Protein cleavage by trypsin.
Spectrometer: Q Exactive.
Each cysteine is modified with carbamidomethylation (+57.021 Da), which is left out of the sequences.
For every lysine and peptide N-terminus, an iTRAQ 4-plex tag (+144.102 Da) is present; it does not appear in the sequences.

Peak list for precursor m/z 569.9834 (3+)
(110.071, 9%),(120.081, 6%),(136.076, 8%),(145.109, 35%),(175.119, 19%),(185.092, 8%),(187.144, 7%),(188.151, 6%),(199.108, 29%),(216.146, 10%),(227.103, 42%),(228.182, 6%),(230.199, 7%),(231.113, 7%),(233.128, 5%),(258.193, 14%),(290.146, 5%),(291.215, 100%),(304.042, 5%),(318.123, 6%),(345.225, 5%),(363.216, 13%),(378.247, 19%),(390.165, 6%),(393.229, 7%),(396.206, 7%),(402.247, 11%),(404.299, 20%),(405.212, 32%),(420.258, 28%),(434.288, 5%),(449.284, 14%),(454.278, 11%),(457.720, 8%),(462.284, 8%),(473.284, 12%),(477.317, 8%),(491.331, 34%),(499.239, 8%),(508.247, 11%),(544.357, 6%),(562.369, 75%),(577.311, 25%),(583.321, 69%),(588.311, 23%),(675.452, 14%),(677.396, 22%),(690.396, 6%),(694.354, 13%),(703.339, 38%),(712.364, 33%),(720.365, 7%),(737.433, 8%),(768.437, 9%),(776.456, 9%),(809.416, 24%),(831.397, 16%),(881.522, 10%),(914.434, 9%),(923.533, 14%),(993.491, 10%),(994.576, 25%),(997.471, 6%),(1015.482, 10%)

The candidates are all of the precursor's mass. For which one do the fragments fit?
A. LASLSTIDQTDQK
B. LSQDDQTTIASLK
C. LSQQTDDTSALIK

LSQDDQTTIASLK, candidate B. How many b and y ions does each candidate match? 2 for A, 11 for B and 6 for C.

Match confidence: secure
Identified fragments:
mz,ion
145.109,tag ion
230.199,a1
258.193,b1
291.215,y1
345.225,b2
404.299,y2
473.284,b3
491.331,y3
544.357,y4-18
562.369,y4
588.311,b4
675.452,y5
703.339,b5
831.397,b6
914.434,b7-18
1015.482,b8-18